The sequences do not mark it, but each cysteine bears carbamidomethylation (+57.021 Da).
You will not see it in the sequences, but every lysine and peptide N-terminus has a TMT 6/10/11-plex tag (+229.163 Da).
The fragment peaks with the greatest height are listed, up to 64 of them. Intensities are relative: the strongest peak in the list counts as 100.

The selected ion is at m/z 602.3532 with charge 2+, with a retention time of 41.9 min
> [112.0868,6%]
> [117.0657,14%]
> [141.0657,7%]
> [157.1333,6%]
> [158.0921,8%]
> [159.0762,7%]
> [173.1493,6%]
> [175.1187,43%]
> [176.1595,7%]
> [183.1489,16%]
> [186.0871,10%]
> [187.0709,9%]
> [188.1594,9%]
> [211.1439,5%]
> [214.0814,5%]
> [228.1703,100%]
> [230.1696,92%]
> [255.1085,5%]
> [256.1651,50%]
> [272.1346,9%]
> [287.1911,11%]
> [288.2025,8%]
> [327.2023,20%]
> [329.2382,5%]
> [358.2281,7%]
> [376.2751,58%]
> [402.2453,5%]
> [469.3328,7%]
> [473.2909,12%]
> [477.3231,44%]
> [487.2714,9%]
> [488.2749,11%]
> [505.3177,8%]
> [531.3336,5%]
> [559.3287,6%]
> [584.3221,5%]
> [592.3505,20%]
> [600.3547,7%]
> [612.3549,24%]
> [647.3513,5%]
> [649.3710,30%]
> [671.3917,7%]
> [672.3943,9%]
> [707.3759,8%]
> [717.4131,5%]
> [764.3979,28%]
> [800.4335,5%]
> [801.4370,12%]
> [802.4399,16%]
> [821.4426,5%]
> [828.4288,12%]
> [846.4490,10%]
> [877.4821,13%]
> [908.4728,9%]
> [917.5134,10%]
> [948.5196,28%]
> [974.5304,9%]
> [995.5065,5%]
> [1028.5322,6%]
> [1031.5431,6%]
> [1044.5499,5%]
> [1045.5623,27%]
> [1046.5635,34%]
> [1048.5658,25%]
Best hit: GPIDTDK
ID confidence: 98%
Mass error: +0.5 ppm | Matched intensity: 26% | Taxon: Drosophila melanogaster
Marked peaks: 376.2751: y1 +K, 592.3505: y3 +TD, 707.3759: y4 +D, 917.5134: y6 +PI, 287.1911: b1 +G, 612.3549: b4 +PID, 828.4288: b6 +TD, 473.2909: y2-H2O, 469.3328: a3, 800.4335: a6, 230.1696: intact tag

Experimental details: The analysed material came from Drosophila melanogaster. Sample details: material: embryos; time: 18-24 h after egg laying; extract: anti-HA immunoprecipitation; mixed conditions: BRWD3-HA IP and Oregon-R control IP, 3 replicates each. Digestion protease: trypsin. Instrument = Orbitrap Fusion; fragmentation = HCD.